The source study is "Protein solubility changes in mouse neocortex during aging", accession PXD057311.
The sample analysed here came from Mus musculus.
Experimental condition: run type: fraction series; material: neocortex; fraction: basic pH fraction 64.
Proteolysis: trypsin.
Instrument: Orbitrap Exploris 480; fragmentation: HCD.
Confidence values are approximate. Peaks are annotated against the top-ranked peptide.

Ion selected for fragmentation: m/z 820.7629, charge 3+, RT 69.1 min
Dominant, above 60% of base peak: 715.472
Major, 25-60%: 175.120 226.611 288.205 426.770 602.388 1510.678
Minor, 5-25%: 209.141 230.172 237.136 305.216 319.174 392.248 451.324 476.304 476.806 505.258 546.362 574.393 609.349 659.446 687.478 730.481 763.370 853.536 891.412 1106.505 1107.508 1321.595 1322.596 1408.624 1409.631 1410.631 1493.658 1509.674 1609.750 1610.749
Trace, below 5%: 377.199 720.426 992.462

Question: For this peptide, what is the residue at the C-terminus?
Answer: Arginine, R.

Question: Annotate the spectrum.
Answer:
- y1, 175.120
- y2, 288.205
- y7, 891.412
- y8, 992.462
- y9, 1106.505
- y11, 1321.595
- y12, 1408.624
- y13, 1509.674
- b1, 392.248
- b3, 602.388
- b4, 715.472
- b5 2+, 426.770
- b6 2+, 476.304
- a3, 574.393
- a4, 687.478
- internal HV-CO, 209.141
- internal HV, 237.136
- tag ion, 305.216
- y9 M+1, 1107.508
- y11 M+1, 1322.596

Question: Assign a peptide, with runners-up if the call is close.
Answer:
- [TMTpro]-SPLIHVTSSQNTETEEDLR, firm

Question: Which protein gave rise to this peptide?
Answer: G protein-regulated inducer of neurite outgrowth 3 (Gprin3, Q8BWS5), residues 414 to 432.

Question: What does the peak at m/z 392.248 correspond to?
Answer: The peak at m/z 392.248 is assigned to b1, which represents the first residue (S), charge 1+.